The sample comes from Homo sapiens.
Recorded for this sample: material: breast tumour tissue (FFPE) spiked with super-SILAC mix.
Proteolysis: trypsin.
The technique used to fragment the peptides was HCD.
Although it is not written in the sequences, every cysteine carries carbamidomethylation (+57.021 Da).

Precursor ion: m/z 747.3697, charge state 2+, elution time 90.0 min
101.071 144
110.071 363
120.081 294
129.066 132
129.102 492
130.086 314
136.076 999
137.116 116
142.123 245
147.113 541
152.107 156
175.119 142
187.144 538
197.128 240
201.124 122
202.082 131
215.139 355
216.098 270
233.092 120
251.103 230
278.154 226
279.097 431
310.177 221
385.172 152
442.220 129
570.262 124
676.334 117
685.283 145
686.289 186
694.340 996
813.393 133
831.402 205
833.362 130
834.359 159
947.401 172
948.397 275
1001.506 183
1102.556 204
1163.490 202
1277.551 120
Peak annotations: 147.113 y1 +K, 310.177 y2 +Y, 694.340 y6, 831.402 y7 +H, 1001.506 y9 +GL, 1102.556 y10 +T, 279.097 b2 +YD, 129.102 y1-H2O, 130.086 y1-NH3, 676.334 y6-H2O, 813.393 y7-H2O, 251.103 a2, 187.144 IT-CO internal, 197.128 IT-H2O internal, 215.139 IT internal, 385.172 PGTE internal, 110.071 imm H, 136.076 imm Y
Matches: {"YDITGLHPGTEYK": "confident, 99%"}
PTMs: none | Precursor mass error: +3.4 ppm | Share of listed intensity explained: 64% | Backbone bonds with an ion: 7 of 12 | From protein: Tenascin-N (TNN, Q9UQP3) | Residues: 408-420 | Observed mass: 1492.725 Da | Order not shown by the fragments: Y1-D2, G5-L6, P8-E11